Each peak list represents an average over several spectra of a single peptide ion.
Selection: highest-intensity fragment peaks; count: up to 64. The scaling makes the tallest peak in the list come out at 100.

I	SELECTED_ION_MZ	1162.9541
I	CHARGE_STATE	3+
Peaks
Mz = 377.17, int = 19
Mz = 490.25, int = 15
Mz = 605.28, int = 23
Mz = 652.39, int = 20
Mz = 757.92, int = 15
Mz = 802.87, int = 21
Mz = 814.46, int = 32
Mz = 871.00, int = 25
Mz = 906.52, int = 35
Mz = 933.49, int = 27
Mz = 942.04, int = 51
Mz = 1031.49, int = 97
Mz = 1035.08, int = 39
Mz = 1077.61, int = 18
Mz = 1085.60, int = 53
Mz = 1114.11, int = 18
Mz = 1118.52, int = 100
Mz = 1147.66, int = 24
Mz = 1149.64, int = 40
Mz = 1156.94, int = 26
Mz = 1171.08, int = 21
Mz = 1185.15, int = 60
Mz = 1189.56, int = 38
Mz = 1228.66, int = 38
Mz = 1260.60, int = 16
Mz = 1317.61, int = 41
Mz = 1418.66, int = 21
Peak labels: y3 at 377.17 | y4 at 490.25 | y5 at 605.28 | y9 at 1031.49 | y10 at 1118.52 | y11 at 1189.56 | y12 at 1260.60 | y13 at 1317.61 | y14 at 1418.66 | y15^2+ at 802.87 | b6 at 652.39 | b11 at 1147.66 | b15^2+ at 757.92 | b16^2+ at 814.46 | b17^2+ at 871.00 | b18^2+ at 906.52 | b19^2+ at 942.04 | b20^2+ at 1035.08 | b21^2+ at 1085.60 | b22^2+ at 1114.11 | b23^2+ at 1149.64 | b24^2+ at 1185.15 | b25^2+ at 1228.66 | p-H2O^3+ at 1156.94
Peptide call: APEILKPDVIAPGVNILAAWTGAASPTDLDIDSR, high
Formula: C156H252N40O50

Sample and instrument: Material from Zea mays was analysed. Peptides were fragmented with CID.